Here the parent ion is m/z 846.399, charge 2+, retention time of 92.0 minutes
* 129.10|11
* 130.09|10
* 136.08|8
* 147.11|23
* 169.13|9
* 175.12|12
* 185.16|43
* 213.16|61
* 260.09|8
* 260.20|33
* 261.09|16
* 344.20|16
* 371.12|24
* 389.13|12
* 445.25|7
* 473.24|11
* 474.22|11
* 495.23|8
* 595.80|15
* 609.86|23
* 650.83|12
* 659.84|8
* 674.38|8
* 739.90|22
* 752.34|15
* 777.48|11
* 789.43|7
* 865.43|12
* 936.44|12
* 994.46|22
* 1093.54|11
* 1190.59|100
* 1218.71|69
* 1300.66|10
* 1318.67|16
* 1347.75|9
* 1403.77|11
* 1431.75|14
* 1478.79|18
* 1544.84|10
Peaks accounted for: 1190.59 [y10]; 371.12 [b4-H2O]; 994.46 [y8]; 752.34 [y6]; 595.80 [y10++]; 389.13 [b4]; 865.43 [y7]; 175.12 [y1]; 1093.54 [y9]; 260.09 [internal SGD]; 445.25 [internal LSLM]
Sequence: ESGDLPVELSLMMDR
Probability correct: 0.99
Theoretical neutral mass: 1690.7906 Da
Intensity explained: 31%
Bonds covered: 7 of 14
Protein match: HlyC/CorC family transporter (Pden_3115, A1B6Q2)
Location: 199-213
Taxon: Paracoccus denitrificans
Precursor neutral mass: 1690.783 Da
Stretches of unproven order: E1-D4, S10-D14

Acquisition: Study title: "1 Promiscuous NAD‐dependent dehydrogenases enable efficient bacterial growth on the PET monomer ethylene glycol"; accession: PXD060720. The sample analysed here came from Paracoccus denitrificans SD1. Experimental condition: material: cells. Protease: trypsin. MS2 spectra: HCD, acquired on Orbitrap Exploris 480.